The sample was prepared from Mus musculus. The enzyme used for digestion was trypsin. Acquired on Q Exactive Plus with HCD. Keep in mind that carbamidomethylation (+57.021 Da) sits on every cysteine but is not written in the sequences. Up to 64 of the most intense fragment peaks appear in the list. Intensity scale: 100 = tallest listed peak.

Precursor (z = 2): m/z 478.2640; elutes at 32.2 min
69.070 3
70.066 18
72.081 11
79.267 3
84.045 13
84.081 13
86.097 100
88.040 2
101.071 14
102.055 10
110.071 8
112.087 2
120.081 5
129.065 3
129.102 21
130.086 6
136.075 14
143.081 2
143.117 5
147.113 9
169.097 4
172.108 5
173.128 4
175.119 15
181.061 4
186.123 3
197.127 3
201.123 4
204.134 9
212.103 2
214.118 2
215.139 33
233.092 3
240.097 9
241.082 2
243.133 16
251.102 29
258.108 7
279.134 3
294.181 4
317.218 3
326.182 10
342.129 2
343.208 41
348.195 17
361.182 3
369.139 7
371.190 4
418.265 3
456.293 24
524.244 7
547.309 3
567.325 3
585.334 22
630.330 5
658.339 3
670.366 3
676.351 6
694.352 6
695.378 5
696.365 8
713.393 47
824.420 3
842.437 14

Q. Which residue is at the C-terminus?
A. Arginine, symbol R.

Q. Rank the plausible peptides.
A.
* IEQELPAR	99%

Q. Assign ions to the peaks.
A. 70.07 -> imm P, 84.05 -> imm E-H2O, 86.10 -> imm L/I, 101.07 -> imm Q, 102.06 -> imm E, 112.09 -> imm R-NH3, 169.10 -> int PA, 175.12 -> y1, 215.14 -> a2, 240.10 -> int EQ-H2O, 243.13 -> b2, 258.11 -> int EQ, 326.18 -> y3-NH3, 343.21 -> y3, 348.20 -> y6-H2O^2, 371.19 -> b3, 456.29 -> y4, 567.33 -> y5-H2O, 585.33 -> y5, 695.38 -> y6-H2O, 696.37 -> y6-NH3, 713.39 -> y6, 824.42 -> y7-H2O, 842.44 -> y7

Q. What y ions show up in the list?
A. y1, y3, y4, y5, y6 and y7.

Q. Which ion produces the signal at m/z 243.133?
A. The ion observed at m/z 243.133 is b2. It represents the first 2 residues (IE), charge 1+.